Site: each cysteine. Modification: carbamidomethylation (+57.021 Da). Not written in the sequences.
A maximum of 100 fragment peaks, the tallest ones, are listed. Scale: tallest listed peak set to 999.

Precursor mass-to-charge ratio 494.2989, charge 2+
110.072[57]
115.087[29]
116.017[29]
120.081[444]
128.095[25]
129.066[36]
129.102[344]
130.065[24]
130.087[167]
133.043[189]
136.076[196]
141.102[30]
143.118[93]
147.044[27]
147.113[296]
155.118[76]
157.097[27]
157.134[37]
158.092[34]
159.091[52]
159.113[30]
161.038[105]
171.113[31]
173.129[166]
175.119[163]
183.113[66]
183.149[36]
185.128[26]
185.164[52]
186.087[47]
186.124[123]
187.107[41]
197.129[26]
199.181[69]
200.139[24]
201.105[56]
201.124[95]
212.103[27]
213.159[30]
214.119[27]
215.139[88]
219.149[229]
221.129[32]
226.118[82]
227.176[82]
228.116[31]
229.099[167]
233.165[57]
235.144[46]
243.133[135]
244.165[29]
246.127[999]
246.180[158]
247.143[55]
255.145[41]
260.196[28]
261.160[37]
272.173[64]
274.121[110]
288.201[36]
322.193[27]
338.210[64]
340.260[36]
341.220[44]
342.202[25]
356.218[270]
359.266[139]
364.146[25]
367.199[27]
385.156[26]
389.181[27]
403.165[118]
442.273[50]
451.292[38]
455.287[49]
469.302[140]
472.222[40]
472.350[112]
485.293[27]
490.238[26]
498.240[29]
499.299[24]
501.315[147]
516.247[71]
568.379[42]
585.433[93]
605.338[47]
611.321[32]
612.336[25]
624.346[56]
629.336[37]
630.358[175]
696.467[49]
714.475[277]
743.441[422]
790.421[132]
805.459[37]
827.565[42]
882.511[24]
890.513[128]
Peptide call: CIEIILVK [95%]
Chemical formula: C45H82N10O12S | Calculated monoisotopic mass: 986.5834 Da | Backbone bonds with an ion: 7 of 7 | Precursor neutral mass: 986.583 Da | Residues whose order the peaks leave open: none
Assignments: 246.127 is a2, 129.102 is y1-H2O, 147.113 is y1, 714.475 is y6, 356.218 is internal IEI, 133.043 is a1, 130.087 is y1-NH3, 246.180 is y2, 469.302 is internal IEII, 359.266 is y3, 403.165 is b3, 472.350 is y4, 274.121 is b2, 585.433 is y5, 516.247 is b4, 338.210 is internal IEI-H2O, 696.467 is y6-H2O, 827.565 is y7, 629.336 is b5, 340.260 is internal IIL, 611.321 is b5-H2O, 498.240 is b4-H2O, 485.293 is parent-H2O++, 385.156 is b3-H2O

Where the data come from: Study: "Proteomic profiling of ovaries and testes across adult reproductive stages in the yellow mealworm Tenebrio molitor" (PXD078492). Source organism: Tenebrio molitor. Experimental condition: material: ovary; time: 1 days post-eclosion. Protein digestion was performed with trypsin. Spectra were acquired by HCD fragmentation; the instrument was Q Exactive HF.